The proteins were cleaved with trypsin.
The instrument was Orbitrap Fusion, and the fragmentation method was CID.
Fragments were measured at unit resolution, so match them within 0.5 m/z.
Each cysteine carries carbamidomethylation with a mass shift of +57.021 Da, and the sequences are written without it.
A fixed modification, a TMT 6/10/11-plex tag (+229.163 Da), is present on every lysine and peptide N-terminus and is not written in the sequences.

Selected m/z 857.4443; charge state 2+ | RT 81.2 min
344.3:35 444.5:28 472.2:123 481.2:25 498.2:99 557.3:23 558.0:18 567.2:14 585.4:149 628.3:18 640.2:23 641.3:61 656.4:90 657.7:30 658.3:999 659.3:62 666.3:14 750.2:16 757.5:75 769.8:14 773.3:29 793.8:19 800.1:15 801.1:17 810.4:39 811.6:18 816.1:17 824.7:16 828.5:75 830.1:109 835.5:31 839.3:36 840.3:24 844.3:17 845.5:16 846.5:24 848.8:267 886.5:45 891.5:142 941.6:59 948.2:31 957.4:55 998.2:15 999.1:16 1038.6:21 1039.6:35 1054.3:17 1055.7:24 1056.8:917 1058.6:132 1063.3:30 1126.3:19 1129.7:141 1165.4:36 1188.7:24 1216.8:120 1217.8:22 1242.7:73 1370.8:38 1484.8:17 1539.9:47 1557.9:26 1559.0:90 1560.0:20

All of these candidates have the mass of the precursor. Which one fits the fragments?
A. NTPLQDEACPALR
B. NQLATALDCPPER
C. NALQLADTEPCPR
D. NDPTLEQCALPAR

The answer is B, NQLATALDCPPER. Matches among the b and y ions: 4 for A, 19 for B, 9 for C and 5 for D.

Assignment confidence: confident, 99%
Assigned peaks:
b1	344.3
a2	444.5
b2	472.2
y4-NH3	481.2
y4	498.2
b3	585.4
y5-NH3	641.3
b4	656.4
y5	658.3
y5 iso1	659.3
b5	757.5
y6	773.3
b6-H2O	810.4
b6	828.5
precursor-H2O 2+	848.8
y7	886.5
b7	941.6
y8	957.4
b8-H2O	1038.6
b8-NH3	1039.6
b8	1056.8
y9	1058.6
y10	1129.7
a9	1188.7
b9	1216.8
b9 iso1	1217.8
y11	1242.7
y12	1370.8
b12	1539.9